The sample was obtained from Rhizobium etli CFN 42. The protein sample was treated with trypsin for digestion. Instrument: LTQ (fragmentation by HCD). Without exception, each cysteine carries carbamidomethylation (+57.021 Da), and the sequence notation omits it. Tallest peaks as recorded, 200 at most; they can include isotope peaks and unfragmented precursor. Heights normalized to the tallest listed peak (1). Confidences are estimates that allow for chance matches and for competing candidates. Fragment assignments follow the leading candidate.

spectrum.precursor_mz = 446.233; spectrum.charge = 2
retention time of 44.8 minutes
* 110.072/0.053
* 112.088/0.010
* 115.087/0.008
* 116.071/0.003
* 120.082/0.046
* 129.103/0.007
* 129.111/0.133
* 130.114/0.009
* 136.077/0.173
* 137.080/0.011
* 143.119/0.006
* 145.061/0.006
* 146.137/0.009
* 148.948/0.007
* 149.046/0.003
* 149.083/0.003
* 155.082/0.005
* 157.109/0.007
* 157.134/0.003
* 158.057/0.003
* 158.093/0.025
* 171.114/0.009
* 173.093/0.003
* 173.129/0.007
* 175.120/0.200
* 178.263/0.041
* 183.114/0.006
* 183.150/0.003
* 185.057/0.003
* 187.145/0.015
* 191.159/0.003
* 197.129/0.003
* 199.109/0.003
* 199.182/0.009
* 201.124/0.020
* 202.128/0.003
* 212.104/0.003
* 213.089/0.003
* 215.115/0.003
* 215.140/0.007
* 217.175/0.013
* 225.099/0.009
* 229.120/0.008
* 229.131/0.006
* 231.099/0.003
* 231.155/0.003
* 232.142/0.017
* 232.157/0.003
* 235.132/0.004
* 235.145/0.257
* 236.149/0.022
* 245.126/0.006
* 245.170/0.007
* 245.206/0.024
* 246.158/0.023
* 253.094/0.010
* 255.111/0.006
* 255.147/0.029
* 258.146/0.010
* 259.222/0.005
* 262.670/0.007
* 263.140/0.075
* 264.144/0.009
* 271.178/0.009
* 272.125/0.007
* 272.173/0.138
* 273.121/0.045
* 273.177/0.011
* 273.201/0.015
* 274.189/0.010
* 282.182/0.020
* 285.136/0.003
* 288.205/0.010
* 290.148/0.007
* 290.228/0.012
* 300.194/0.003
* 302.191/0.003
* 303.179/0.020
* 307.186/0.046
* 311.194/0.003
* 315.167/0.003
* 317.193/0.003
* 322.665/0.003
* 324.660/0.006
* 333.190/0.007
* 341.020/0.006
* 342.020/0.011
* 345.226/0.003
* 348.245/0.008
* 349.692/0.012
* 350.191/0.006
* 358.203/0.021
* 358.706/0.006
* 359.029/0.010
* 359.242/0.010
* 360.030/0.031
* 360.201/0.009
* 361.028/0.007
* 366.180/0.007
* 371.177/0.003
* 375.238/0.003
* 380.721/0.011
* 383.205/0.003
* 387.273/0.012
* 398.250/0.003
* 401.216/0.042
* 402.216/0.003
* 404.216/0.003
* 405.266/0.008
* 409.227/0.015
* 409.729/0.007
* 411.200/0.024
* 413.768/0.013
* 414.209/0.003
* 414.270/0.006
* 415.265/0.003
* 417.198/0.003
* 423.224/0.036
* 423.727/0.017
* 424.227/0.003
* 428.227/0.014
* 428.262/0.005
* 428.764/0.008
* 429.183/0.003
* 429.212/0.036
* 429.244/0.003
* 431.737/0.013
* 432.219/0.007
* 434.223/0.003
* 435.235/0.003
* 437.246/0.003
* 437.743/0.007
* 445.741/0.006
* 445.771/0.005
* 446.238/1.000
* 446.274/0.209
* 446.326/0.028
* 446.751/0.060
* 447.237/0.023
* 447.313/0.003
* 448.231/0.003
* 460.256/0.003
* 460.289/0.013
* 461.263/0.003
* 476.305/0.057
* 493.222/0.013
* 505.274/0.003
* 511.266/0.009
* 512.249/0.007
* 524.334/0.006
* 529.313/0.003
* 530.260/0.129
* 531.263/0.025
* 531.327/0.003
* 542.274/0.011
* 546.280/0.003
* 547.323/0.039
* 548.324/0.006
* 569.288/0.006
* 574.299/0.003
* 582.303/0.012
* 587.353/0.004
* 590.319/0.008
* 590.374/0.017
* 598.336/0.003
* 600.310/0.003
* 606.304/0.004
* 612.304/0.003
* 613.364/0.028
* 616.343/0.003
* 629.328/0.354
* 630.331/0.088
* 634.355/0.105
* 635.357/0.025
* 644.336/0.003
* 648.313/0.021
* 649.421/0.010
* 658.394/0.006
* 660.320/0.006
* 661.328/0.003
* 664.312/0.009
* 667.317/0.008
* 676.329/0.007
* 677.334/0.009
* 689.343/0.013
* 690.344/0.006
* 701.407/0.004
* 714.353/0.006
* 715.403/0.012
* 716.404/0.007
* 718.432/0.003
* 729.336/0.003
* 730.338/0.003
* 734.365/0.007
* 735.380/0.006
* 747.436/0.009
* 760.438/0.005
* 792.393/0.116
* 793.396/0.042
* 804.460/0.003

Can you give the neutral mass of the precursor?
890.451 Da, the result of (m/z minus 1.00728) times 2.

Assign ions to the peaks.
175.120 -> y1 | 272.173 -> y2 | 401.216 -> y3 | 530.260 -> y4 | 629.328 -> y5 | 315.167 -> y5^2 | 792.393 -> y6 | 263.140 -> b2 | 157.109 -> y1-H2O | 158.093 -> y1-NH3 | 255.147 -> y2-NH3 | 383.205 -> y3-H2O | 512.249 -> y4-H2O | 612.304 -> y5-NH3 | 235.145 -> a2 | 201.124 -> int VE-CO | 229.120 -> int VE | 112.088 -> imm. R-NH3 | 136.077 -> imm. Y | 137.080 -> imm. Y isotope | 202.128 -> int VE-CO isotope | 236.149 -> a2 isotope | 264.144 -> b2 isotope | 273.177 -> y2 isotope | 402.216 -> y3 isotope | 531.263 -> y4 isotope | 630.331 -> y5 isotope | 793.396 -> y6 isotope

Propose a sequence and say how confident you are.
VYVEEPR, 99%

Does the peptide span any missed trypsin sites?
No.

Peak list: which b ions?
b2.

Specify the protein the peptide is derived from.
Lectin-like protein BA14k (RHE_CH03006, Q2K5W3), residues 91 to 97.